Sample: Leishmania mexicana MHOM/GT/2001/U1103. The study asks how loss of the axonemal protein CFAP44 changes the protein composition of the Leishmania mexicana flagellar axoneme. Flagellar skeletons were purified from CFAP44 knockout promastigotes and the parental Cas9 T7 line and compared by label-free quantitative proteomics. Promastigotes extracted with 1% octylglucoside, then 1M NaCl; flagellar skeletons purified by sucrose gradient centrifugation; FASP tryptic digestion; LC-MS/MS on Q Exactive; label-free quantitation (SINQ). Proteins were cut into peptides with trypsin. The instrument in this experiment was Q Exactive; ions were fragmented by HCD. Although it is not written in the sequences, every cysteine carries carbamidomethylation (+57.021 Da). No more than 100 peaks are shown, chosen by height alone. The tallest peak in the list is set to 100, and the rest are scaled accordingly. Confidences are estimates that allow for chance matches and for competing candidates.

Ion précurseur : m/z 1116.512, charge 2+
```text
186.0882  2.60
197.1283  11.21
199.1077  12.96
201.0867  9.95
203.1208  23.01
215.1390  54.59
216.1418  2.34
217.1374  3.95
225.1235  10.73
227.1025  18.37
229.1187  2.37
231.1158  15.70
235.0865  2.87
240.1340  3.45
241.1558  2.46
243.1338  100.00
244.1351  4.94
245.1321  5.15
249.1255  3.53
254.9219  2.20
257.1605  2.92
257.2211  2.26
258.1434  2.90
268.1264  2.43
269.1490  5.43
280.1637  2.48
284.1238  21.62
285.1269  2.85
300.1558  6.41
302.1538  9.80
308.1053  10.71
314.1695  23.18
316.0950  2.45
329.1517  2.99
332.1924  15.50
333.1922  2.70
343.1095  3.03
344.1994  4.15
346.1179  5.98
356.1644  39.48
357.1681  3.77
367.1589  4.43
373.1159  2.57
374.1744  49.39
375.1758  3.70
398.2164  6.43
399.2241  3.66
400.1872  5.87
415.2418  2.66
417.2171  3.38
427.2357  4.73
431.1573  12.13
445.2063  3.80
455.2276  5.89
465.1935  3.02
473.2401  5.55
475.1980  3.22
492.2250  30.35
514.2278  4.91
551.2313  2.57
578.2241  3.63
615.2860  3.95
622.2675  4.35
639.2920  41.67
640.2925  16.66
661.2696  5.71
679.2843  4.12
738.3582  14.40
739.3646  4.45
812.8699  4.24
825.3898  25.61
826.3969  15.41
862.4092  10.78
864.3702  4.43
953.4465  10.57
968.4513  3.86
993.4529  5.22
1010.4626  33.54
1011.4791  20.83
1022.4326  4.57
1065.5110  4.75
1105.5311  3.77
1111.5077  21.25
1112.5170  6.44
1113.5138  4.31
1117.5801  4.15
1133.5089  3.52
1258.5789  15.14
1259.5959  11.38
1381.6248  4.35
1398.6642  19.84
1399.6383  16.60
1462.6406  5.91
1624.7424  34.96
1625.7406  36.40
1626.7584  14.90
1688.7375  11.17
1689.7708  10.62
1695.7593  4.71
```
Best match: ELMVAPEGM[Oxidation]FTGQSVFCGQK - very high
Intensity explained: 73% | Bonds covered: 14 of 19 | From protein: Putative 60S ribosomal protein L2 (LMXM_31_3900, E9B3G8) | Residues: 74-93 | Taxon: Leishmania mexicana | Precursor neutral mass: 2231.009 Da | Residues the ladder does not order: E1-L2, P6-E7, G8-M9, G18-K20
What each peak is:
- b2, 243.1338
- a2, 215.1390
- b3, 374.1744
- y5, 639.2920
- b3-H2O, 356.1644
- y15-CH4SO iso1, 1625.7406
- y15-CH4SO, 1624.7424
- y9, 1010.4626
- y4, 492.2250
- y7, 825.3898
- int MV-CO, 203.1208
- int PEG, 284.1238
- y10, 1111.5077
- int PE, 227.1025
- y5 iso1, 640.2925
- int MV, 231.1158
- y3, 332.1924
- y7 iso1, 826.3969
- y11, 1258.5789
- y6, 738.3582
- int PE-CO, 199.1077
- int PEGM[Oxidation], 431.1573
- y15, 1688.7375
- b2-H2O, 225.1235
- int FC, 308.1053
- y8, 953.4465
- int MVA, 302.1538
- y10 iso1, 1112.5170
- int CGQ, 346.1179
- y13, 1462.6406
- b4-H2O, 455.2276
- b4, 473.2401
- y9-NH3, 993.4529
- int LM, 245.1321
- b2 iso1, 244.1351
- y6 iso1, 739.3646
- y5-NH3, 622.2675
- y10 iso2, 1113.5138
- int LMV, 344.1994
- int LM-CO, 217.1374
- b3-H2O iso1, 357.1681
- b3 iso1, 375.1758
- int PEGM[Oxidation]F, 578.2241
- y4-NH3, 475.1980
- y2-H2O, 257.1605
- y2-NH3, 258.1434
- int PEG iso1, 285.1269
- y3 iso1, 333.1922
- int GQ, 186.0882
- a2 iso1, 216.1418